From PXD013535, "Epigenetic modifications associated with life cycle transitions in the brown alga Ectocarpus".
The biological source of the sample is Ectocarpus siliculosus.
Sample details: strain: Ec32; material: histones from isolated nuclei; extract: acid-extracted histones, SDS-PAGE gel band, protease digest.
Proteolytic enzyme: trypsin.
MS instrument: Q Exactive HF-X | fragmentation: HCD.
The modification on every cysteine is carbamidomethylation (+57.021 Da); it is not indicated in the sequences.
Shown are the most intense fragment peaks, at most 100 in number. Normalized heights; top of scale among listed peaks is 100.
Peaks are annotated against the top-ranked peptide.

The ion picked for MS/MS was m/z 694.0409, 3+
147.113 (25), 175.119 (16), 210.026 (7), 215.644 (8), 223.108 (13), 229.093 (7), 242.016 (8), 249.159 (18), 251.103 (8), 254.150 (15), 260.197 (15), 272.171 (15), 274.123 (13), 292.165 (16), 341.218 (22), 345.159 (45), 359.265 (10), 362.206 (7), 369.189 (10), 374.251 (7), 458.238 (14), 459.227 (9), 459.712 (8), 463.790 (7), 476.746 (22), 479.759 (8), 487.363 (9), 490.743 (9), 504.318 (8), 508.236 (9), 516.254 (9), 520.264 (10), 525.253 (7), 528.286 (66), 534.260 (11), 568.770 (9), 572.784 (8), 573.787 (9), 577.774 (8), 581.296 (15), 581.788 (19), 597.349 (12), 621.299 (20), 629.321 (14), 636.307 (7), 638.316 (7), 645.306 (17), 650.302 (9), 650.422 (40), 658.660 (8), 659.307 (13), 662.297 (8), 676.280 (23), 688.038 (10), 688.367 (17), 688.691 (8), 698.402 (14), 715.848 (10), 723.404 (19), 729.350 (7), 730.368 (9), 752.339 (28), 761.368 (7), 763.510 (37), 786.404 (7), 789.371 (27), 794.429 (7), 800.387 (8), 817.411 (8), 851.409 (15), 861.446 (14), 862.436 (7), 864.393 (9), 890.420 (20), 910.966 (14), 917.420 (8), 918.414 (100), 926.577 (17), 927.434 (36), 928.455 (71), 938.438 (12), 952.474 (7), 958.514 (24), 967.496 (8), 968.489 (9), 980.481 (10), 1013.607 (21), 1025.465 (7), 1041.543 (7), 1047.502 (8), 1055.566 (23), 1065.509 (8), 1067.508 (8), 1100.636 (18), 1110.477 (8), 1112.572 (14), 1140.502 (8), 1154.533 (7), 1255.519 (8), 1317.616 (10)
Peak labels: y1 = 147.11, y2 = 260.20, y3 = 359.27, y4 = 487.36, y5 = 650.42, y6 = 763.51, y7 = 926.58, y7^2+ = 463.79, y8 = 1013.61, y9 = 1100.64, b7 = 817.41, b8 = 980.48, b8^2+ = 490.74, b9 = 1067.51, b9^2+ = 534.26, b10 = 1154.53, b10^2+ = 577.77, b11 = 1317.62, b11^2+ = 659.31, b12^2+ = 715.85, b15^2+ = 910.97, b16^2+ = 967.50, b5-H2O^2+ = 292.17, b7-NH3 = 800.39, b9-H2O^2+ = 525.25, b10-H2O^2+ = 568.77, b11-H2O^2+ = 650.30, b16-H2O^2+ = 958.51, prec-H2O^3+ = 688.04, prec-NH3^3+ = 688.37, internal IYKV = 504.32
Proposed peptide: TNKRTESYSSYIYKVLK (confidence 0.99)
Monoisotopic mass: 2079.1001 Da; Mass error: +0.4 ppm; Protein: Histone H2B (Esi_0037_0094, D7FWI8); Species: Ectocarpus siliculosus; Observed mass: 2079.101 Da
Likely also present: MDDSSVMYGEPR [z=2] - y1 = 175.12, y2 = 272.17, y4 = 458.24, y5 = 621.30, y6 = 752.34, y7 = 851.41, y8 = 938.44, y10 = 1140.50, y11 = 1255.52